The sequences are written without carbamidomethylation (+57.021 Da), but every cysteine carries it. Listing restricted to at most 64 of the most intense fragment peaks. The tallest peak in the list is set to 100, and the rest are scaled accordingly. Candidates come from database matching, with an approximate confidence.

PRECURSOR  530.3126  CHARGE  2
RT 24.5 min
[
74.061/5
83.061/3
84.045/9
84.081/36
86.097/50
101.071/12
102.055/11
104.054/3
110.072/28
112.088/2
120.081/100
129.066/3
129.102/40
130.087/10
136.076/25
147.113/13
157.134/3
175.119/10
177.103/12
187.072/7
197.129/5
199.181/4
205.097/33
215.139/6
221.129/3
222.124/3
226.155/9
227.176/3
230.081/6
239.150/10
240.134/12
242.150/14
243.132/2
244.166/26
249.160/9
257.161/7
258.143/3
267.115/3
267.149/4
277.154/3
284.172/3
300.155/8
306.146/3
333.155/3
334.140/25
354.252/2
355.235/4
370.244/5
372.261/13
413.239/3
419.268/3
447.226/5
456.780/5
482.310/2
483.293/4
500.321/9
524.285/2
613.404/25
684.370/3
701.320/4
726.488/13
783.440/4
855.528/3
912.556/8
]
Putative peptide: FGQ[+0.9840]ILQKPK (99%)
PTMs: deamidation on Q3
Monoisotopic mass: 1058.6124 Da
Explained intensity: 75%
Precursor neutral mass: 1058.611 Da
Order taken from the database: none
Fragment ions: 84.05 imm Q-NH3; 84.08 imm K-NH3; 86.10 imm L/I; 101.07 imm Q; 120.08 imm F; 129.10 y(1)-H2O; 130.09 y(1)-NH3; 147.11 y(1); 177.10 a(2); 187.07 internal GQ[+0.9840]; 199.18 internal IL-CO; 205.10 b(2); 215.14 internal Q[+0.9840]I-CO; 226.16 y(2)-H2O; 227.18 internal IL; 242.15 y(4)-NH3^2; 243.13 internal Q[+0.9840]I; 244.17 y(2); 257.16 internal QK; 300.16 internal GQ[+0.9840]I; 306.15 a(3); 334.14 b(3); 354.25 y(3)-H2O; 355.24 y(3)-NH3; 370.24 internal LQK; 372.26 y(3); 413.24 internal GQ[+0.9840]IL; 447.23 b(4); 456.78 y(8)^2; 482.31 y(4)-H2O; 483.29 y(4)-NH3; 500.32 y(4); 613.40 y(5); 726.49 y(6); 855.53 y(7); 912.56 y(8)

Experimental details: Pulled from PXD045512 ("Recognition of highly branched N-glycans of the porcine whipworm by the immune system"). The sample analysed here came from Trichuris suis. Peptides were produced with trypsin as the protease. MS instrument: Q Exactive.